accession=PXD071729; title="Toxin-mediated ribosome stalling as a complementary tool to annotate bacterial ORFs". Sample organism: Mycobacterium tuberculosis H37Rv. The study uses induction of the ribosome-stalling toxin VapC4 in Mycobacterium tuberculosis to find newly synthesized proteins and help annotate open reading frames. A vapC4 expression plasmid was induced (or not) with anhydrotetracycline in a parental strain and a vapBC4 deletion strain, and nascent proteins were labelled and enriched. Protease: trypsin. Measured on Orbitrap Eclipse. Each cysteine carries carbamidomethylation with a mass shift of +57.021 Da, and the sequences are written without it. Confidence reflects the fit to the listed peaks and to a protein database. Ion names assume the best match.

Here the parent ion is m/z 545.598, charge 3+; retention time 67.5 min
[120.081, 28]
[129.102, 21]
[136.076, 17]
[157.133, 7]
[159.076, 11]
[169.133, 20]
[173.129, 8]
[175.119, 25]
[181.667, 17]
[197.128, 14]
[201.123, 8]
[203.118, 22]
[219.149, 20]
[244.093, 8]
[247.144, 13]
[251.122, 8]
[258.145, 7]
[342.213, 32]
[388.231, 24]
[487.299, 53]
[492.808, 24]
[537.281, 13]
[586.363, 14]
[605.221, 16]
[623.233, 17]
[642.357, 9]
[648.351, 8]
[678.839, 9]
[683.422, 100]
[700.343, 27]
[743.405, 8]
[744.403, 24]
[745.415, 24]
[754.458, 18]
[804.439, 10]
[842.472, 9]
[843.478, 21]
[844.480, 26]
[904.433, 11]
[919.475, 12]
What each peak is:
ion	m/z
immonium F	120.081
y1	175.119
y8	919.475
y7	804.439
y12++	678.839
y5	648.351
a2	251.122
Rank 1: FMSVNHDGVLVCTR (probable)
Mods: only the fixed ones; Chemical formula: C69H111N21O21S2; Calculated mass: 1633.7705 Da; Matched intensity: 13%; Cleavages seen: 5 of 13; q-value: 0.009; Protein match: Uncharacterized oxidoreductase Rv0769 (Rv0769, P9WGQ9); Measured neutral mass: 1633.772 Da
Looks chimeric with: QEYDSMQAPVVGGVR (3+, m/z 545.93): y4 388.231, y5 487.299, b5 623.233, y7 683.422, y8 754.458